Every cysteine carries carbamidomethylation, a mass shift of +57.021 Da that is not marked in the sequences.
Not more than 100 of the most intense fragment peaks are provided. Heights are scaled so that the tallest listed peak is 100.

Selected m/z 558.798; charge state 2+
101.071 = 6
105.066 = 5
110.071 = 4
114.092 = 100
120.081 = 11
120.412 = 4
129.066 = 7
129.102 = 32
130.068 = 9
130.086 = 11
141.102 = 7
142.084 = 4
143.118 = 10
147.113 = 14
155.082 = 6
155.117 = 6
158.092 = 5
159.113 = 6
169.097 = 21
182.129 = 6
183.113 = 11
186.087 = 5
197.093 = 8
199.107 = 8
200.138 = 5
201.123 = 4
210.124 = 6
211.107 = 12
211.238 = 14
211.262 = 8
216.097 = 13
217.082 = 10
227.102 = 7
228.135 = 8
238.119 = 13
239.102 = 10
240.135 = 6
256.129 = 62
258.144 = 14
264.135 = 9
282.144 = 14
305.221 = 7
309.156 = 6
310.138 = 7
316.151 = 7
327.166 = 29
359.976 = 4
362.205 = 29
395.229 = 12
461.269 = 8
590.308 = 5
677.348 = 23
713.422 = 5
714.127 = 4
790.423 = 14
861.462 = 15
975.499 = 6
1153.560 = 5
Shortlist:
- [+42.0106]-VNALSEVSQK | low
Observed mass: 1115.581 Da
Marked peaks: imm(Q) 101.071, a1 114.092, y1-H2O 129.102, y1-NH3 130.086, b1 142.084, y1 147.113, internal-NA-CO 158.092, internal-LS-H2O 183.113, internal-NA 186.087, internal-LS 201.123, internal-SQ 216.097, internal-SE 217.082, a2 228.135, b2-H2O 238.119, b2-NH3 239.102, b2 256.129, y2-NH3 258.144, b3-H2O 309.156, b3-NH3 310.138, internal-SEV 316.151, b3 327.166, y3 362.205, y4 461.269, y5 590.308, y6 677.348, y7 790.423, y8 861.462, y9 975.499

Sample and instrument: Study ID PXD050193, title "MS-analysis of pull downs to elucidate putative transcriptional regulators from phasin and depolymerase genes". The sample was prepared from Cupriavidus necator H16. Sample details: strain: Re2058/pCB113 (derived from H16); material: promoter pull-down eluate from crude protein extract; medium: mineral salts medium with canola oil and urea; treatment: promoter DNA pull-down. Cleavage enzyme: trypsin. Instrument: Q Exactive HF. Peaks come from MaxQuant's processed lists, in which most multiply charged fragments are given as 1+.